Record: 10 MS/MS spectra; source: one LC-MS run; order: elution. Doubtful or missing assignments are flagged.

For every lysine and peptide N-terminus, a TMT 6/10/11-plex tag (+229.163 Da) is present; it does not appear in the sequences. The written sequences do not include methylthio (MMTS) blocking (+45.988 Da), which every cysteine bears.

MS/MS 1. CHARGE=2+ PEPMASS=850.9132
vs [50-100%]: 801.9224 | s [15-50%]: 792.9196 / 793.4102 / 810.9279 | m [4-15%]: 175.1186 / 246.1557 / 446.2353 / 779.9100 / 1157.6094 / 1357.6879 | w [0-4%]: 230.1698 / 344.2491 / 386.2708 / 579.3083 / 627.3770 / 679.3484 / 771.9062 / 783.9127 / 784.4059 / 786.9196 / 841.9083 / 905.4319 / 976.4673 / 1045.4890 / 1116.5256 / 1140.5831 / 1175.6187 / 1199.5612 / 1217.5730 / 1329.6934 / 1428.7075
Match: RTAS[Phospho]AGTVSDAEAR
Match confidence: 0.98
Elemental formula: C62[13C]4H115N21[15N]O28P; Theoretical neutral mass: 1699.8093 Da; Taxon: Mus musculus; Neutral mass: 1699.812 Da
Ions assigned:
175.12 y1
246.16 y2
446.24 y4
905.43 y9
976.47 y10
386.27 b1
1045.49 y11-H3PO4
1116.53 y12-H3PO4
1217.57 y13-H3PO4
627.38 b4-H3PO4
1157.61 b10-H3PO4
579.31 b10-H3PO4²⁺
1357.69 b12-H3PO4
679.35 b12-H3PO4²⁺
801.92 p-H3PO4²⁺
841.91 p-H2O²⁺
230.17 tag ion

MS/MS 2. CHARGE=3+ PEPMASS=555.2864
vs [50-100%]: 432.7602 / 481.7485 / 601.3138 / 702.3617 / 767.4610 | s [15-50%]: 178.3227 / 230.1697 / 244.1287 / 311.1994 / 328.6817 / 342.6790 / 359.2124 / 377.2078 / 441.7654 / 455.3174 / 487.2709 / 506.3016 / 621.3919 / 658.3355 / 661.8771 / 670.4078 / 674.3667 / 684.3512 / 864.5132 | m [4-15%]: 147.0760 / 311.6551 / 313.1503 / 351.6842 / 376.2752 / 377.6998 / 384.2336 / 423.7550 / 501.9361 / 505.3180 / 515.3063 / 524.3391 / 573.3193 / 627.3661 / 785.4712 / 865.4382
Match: EQNTPPKS[Phospho]PQ
Match confidence: 0.99
Elemental formula: C63[13C]8H117N16[15N]2O25P; Theoretical neutral mass: 1662.8384 Da; Taxon: Mus musculus; Neutral mass: 1662.837 Da
Ions assigned:
147.08 y1
244.13 y2
865.44 y5
481.75 y6²⁺
359.21 b1
487.27 b2
601.31 b3
702.36 b4
627.37 b7²⁺
313.15 y3-H3PO4
670.41 y4-H3PO4
767.46 y5-H3PO4
384.23 y5-H3PO4²⁺
864.51 y6-H3PO4
432.76 y6-H3PO4²⁺
684.35 b4-H2O
661.88 b8-H3PO4²⁺
573.32 a3
674.37 a4
455.32 int. PK
230.17 tag ion

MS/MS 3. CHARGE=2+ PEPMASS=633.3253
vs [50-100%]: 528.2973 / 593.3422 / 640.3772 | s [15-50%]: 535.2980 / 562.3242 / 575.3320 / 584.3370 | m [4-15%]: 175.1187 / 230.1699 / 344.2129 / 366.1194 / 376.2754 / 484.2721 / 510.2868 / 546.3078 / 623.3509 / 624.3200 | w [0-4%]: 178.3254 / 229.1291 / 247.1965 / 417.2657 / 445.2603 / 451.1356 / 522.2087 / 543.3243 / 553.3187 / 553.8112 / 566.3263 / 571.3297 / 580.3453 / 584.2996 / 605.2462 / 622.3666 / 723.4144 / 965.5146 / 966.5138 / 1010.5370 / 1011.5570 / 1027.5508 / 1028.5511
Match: NTT[Phospho]PPSLAR
Match confidence: 0.99
Elemental formula: C48[13C]4H90N14[15N]O19P; Theoretical neutral mass: 1264.6380 Da; Taxon: Mus musculus; Neutral mass: 1264.636 Da
Ions assigned:
175.12 y1
543.32 y5
640.38 y6
344.21 b1
445.26 b2
229.13 y2-NH3
622.37 y6-H2O
623.35 y6-NH3
723.41 y7-H3PO4
528.30 b3-H3PO4
417.27 a2
584.34 p-H3PO4²⁺
624.32 p-H2O²⁺
230.17 tag ion

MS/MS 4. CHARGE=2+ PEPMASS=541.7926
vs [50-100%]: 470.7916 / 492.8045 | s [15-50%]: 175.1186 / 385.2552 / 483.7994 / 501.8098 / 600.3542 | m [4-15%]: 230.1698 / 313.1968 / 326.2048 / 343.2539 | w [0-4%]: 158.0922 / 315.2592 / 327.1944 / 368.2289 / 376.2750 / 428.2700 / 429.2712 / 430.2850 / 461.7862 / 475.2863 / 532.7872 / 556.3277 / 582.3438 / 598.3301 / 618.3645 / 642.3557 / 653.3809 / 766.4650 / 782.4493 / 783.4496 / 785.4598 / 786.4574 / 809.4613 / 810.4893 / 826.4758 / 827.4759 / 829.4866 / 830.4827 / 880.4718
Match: ISTS[Phospho]PIR
Match confidence: 0.85
Competing matches: IST[Phospho]SPIR (0.10)
These differ only in where the modification sits.
Elemental formula: C41[13C]4H81N11[15N]O16P; Theoretical neutral mass: 1081.5736 Da; Taxon: Mus musculus; Neutral mass: 1081.571 Da
Ions assigned (first sequence):
175.12 y1
385.26 y3
343.25 b1
430.29 b2
158.09 y1-NH3
368.23 y3-NH3
642.36 y6-H3PO4
600.35 b4-H3PO4
810.49 b6-H3PO4
315.26 a1
492.80 p-H3PO4²⁺
532.79 p-H2O²⁺
230.17 tag ion

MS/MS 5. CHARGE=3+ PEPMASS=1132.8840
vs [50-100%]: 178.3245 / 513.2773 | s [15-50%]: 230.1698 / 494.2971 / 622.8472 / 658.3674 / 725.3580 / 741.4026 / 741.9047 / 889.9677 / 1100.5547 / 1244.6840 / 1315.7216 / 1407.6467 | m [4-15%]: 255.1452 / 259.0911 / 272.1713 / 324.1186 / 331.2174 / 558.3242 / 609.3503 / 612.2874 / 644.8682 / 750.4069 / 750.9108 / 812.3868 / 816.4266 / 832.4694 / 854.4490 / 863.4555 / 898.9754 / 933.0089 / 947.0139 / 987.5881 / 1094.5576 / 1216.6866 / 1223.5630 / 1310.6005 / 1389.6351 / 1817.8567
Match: TPSKDQEAPS[Phospho]PEALPSPGQESPDGPSPR
Match confidence: 0.99
Elemental formula: C136[13C]8H229N36[15N]2O54P; Theoretical neutral mass: 3395.6288 Da; Taxon: Mus musculus; Neutral mass: 3395.630 Da
Ions assigned:
272.17 y2
513.28 y5
725.36 y7
812.39 y8
1223.56 y12
612.29 y12²⁺
1310.60 y13
1407.65 y14
1817.86 y18
331.22 b1
987.59 b5
494.30 b5²⁺
558.32 b6²⁺
1244.68 b7
622.85 b7²⁺
1315.72 b8
658.37 b8²⁺
255.15 y2-NH3
1389.64 y14-H2O
741.40 b10-H3PO4²⁺
854.45 b12-H3PO4²⁺
889.97 b13-H3PO4²⁺
1216.69 a7
230.17 tag ion
741.90 b10-H3PO4²⁺ 13C

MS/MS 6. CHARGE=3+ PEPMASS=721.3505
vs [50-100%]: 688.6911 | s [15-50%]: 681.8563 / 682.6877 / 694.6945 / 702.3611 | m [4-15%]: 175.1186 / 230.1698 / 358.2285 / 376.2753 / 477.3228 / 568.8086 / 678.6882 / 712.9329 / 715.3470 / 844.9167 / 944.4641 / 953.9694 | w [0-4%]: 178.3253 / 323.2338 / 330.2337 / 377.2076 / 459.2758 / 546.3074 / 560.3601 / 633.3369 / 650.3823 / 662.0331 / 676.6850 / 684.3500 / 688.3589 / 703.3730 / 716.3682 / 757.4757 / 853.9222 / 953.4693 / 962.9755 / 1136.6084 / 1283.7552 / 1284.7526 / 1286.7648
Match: QTSSS[Phospho]PEGCGVEIKR
Match confidence: 0.99
Elemental formula: C80[13C]8H151N22[15N]2O32PS2; Theoretical neutral mass: 2161.0314 Da; Taxon: Mus musculus; Neutral mass: 2161.030 Da
Ions assigned:
175.12 y1
323.23 y3²⁺
1136.61 y8
568.81 y8²⁺
681.86 y10²⁺
358.23 b1
459.28 b2
546.31 b3
633.34 b4
757.48 y4-NH3
716.37 y11-H3PO4²⁺
853.92 y14-H3PO4²⁺
702.36 b5-H3PO4
330.23 a1
688.69 p-H3PO4³⁺
715.35 p-H2O³⁺
230.17 tag ion

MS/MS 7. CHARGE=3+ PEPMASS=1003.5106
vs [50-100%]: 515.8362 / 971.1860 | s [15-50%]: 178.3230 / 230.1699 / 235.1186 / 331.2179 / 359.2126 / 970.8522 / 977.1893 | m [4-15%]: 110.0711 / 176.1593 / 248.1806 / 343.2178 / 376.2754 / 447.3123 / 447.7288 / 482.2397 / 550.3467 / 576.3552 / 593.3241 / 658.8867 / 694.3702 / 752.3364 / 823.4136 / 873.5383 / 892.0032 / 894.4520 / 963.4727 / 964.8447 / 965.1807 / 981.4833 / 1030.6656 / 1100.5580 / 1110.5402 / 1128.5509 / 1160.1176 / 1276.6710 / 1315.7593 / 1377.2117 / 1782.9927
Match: EPHTEASFPLQESES[Phospho]PKEAK
Match confidence: 0.98
Elemental formula: C121[13C]12H210N28[15N]3O45P; Theoretical neutral mass: 3007.5148 Da; Taxon: Mus musculus; Neutral mass: 3007.510 Da
Ions assigned:
376.28 y1
447.31 y2
576.36 y3
1030.67 y5
515.84 y5²⁺
359.21 b1
593.32 b3
694.37 b4
823.41 b5
894.45 b6
447.73 b6²⁺
981.48 b7
1128.55 b8
550.35 y6-H3PO4²⁺
1315.76 y8-H3PO4
1782.99 y12-H3PO4
892.00 y12-H3PO4²⁺
1276.67 y19-H3PO4²⁺
963.47 b7-H2O
482.24 b7-H2O²⁺
1110.54 b8-H2O
331.22 a1
1100.56 a8
970.85 p-H3PO4³⁺
235.12 int. PH
110.07 Imm-H
230.17 tag ion

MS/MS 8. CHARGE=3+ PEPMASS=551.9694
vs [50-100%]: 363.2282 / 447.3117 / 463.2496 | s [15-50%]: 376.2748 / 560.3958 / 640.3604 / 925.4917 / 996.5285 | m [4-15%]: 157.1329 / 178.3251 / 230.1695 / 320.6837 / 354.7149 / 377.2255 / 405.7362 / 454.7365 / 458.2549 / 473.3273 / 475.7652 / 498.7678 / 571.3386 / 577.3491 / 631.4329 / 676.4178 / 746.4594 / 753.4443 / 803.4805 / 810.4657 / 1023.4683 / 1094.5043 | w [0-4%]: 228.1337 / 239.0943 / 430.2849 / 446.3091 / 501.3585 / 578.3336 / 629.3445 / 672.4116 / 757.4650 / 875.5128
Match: NNLS[Phospho]LGDALAK
Match confidence: 0.99
Elemental formula: C63[13C]8H123N16[15N]2O24P; Theoretical neutral mass: 1652.8904 Da; Taxon: Mus musculus; Neutral mass: 1652.886 Da
Ions assigned:
376.27 y1
447.31 y2
560.40 y3
631.43 y4
746.46 y5
803.48 y6
458.25 b2
571.34 b3
1023.47 b7
1094.50 b8
430.28 y2-NH3
640.36 b4-H3PO4
753.44 b5-H3PO4
810.47 b6-H3PO4
925.49 b7-H3PO4
996.53 b8-H3PO4
228.13 int. NL
230.17 tag ion

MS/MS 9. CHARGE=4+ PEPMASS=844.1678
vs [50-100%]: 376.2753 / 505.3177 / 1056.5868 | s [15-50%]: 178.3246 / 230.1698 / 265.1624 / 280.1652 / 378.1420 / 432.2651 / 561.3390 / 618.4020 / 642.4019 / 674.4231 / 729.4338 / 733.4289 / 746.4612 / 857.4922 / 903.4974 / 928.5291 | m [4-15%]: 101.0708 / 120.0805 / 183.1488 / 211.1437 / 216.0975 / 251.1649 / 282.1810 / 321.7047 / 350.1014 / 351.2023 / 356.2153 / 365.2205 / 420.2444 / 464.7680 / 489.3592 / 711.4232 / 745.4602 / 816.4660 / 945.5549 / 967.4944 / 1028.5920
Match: TTPLSQAQPLS[Phospho]PLALASNSCASM[Oxidation]DIEK
Match confidence: 0.70
Competing matches: TTPLSQAQPLSPLALASNS[Phospho]CASM[Oxidation]DIEK (0.10); TTPLSQAQPLSPLALAS[Phospho]NSCASM[Oxidation]DIEK (0.10)
These differ only in where the modification sits.
Taxon: Mus musculus; Neutral mass: 3372.642 Da
Ions assigned (first sequence):
376.28 y1
505.32 y2
618.40 y3
733.43 y4
967.49 y6
432.27 b2
642.40 b4
729.43 b5
857.49 b6
928.53 b7
1056.59 b8
816.47 y5-CH4SO
903.50 y6-CH4SO
711.42 b5-H2O
1028.59 a8
183.15 int. PL-CO
211.14 int. PL
216.10 int. SQ
282.18 int. PLA
350.10 int. SM[Oxidation]D
378.14 int. PLS[Phospho]
101.07 Imm-Q
230.17 tag ion

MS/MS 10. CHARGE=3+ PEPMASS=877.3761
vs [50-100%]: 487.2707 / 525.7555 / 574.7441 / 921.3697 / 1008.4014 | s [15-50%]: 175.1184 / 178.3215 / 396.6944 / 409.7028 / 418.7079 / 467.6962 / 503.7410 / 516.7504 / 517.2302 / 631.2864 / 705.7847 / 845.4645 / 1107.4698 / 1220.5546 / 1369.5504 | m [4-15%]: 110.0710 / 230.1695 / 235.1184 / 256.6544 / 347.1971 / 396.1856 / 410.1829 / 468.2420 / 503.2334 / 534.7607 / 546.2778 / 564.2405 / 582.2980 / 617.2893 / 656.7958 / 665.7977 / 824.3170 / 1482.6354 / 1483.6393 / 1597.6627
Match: S[Phospho]TSPHDVDLCLVSPCEFSHR
Match confidence: 0.55
Competing matches: STS[Phospho]PHDVDLCLVSPCEFSHR (0.35); ST[Phospho]SPHDVDLCLVSPCEFSHR (0.05)
These differ only in where the modification sits.
Taxon: Mus musculus; Neutral mass: 2629.106 Da
Ions assigned (first sequence):
175.12 y1
546.28 y4
824.32 y6
921.37 y7
1008.40 y8
1107.47 y9
1220.55 y10
1369.55 y11
1482.64 y12
1597.66 y13
410.18 b5²⁺
467.70 b6²⁺
517.23 b7²⁺
574.74 b8²⁺
631.29 b9²⁺
705.78 b10²⁺
487.27 b3-H3PO4
418.71 b6-H3PO4²⁺
468.24 b7-H3PO4²⁺
525.76 b8-H3PO4²⁺
582.30 b9-H3PO4²⁺
656.80 b10-H3PO4²⁺
235.12 int. PH
564.24 int. PHDVD
110.07 Imm-H
230.17 tag ion
1483.64 y12 13C

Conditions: Source species: Mus musculus. The study asks how the natural compound Corylin delays aging in mice, using proteome, phosphoproteome and lysine acetylome profiling of quadriceps, kidney and liver from male and female mice. Young, aged, and aged Corylin-treated mice are compared, with samples multiplexed by TMT 10-plex labeling alongside a pooled reference channel. These runs are the phosphoproteome part. Experimental condition: strain: C57BL/6J; material: quadriceps muscle; extract: TiO2 phosphopeptide enrichment (acetyl-lysine flow-through); sex: female; mixed groups: young, aged, aged + Corylin, pooled reference. Protein cleavage by trypsin. Note that the instrument was Orbitrap Fusion Lumos.